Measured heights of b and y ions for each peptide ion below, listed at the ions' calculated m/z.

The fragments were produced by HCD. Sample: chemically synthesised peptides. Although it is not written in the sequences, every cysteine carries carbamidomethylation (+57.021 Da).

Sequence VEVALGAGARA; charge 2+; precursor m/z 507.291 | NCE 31
mz 229.118 intens 0.93 (b2)
mz 308.182 intens 0.05 (y7²⁺)
mz 317.193 intens 0.02 (y3)
mz 328.187 intens 0.30 (b3)
mz 374.215 intens 0.14 (y4)
mz 393.235 intens 0.01 (y9²⁺)
mz 399.224 intens 0.18 (b4)
mz 445.252 intens 0.13 (y5)
mz 502.273 intens 1.00 (y6)
mz 512.308 intens 0.03 (b5)
mz 615.357 intens 0.55 (y7)
mz 686.394 intens 0.64 (y8)
mz 785.463 intens 0.61 (y9)
mz 914.505 intens 0.09 (y10)

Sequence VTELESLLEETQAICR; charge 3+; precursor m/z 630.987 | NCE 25
mz 175.119 intens 0.35 (y1)
mz 201.123 intens 0.41 (b2)
mz 330.166 intens 0.16 (b3)
mz 335.150 intens 0.58 (y2)
mz 374.692 intens 0.10 (y6²⁺)
mz 443.250 intens 0.22 (b4)
mz 448.234 intens 0.50 (y3)
mz 519.271 intens 1.00 (y4)
mz 572.293 intens 0.35 (b5)
mz 647.329 intens 0.73 (y5)
mz 748.377 intens 0.56 (y6)
mz 772.409 intens 0.24 (b7)
mz 877.420 intens 0.36 (y7)
mz 885.493 intens 0.18 (b8)
mz 1006.462 intens 0.27 (y8)
mz 1014.535 intens 0.16 (b9)
mz 1143.578 intens 0.16 (b10)

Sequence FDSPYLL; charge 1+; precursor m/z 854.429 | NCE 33
mz 245.186 intens 0.33 (y2)
mz 263.103 intens 0.40 (b2)
mz 350.135 intens 0.55 (b3)
mz 408.249 intens 0.19 (y3)
mz 447.187 intens 0.70 (b4)
mz 505.302 intens 1.00 (y4)
mz 592.334 intens 0.24 (y5)
mz 610.251 intens 0.58 (b5)
mz 723.335 intens 0.38 (b6)

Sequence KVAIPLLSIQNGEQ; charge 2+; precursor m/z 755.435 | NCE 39
mz 147.076 intens 1.00 (y1)
mz 228.171 intens 0.07 (b2)
mz 276.119 intens 0.03 (y2)
mz 299.208 intens 0.14 (b3)
mz 333.140 intens 0.04 (y3)
mz 412.292 intens 0.38 (b4)
mz 447.183 intens 0.06 (y4)
mz 509.345 intens 0.06 (b5)
mz 575.242 intens 0.06 (y5)
mz 622.429 intens 0.16 (b6)
mz 688.326 intens 0.01 (y6)
mz 735.513 intens 0.09 (b7)
mz 822.545 intens 0.10 (b8)
mz 935.629 intens 0.03 (b9)
mz 1063.687 intens 0.02 (b10)
mz 1098.579 intens 0.01 (y10)

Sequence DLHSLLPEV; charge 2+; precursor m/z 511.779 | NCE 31
mz 118.086 intens 0.51 (y1)
mz 229.118 intens 0.27 (b2)
mz 344.182 intens 0.56 (y3)
mz 366.177 intens 0.27 (b3)
mz 388.719 intens 0.13 (b7²⁺)
mz 453.209 intens 0.24 (b4)
mz 566.293 intens 0.73 (b5)
mz 679.377 intens 1.00 (b6)
mz 905.473 intens 0.17 (b8)

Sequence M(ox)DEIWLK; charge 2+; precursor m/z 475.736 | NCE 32
mz 147.113 intens 1.00 (y1)
mz 260.197 intens 0.63 (y2)
mz 263.070 intens 0.32 (b2)
mz 392.112 intens 0.31 (b3)
mz 446.276 intens 0.61 (y3)
mz 505.196 intens 0.16 (b4)
mz 559.360 intens 0.40 (y4)
mz 688.403 intens 0.29 (y5)
mz 691.276 intens 0.06 (b5)
mz 803.430 intens 0.36 (y6)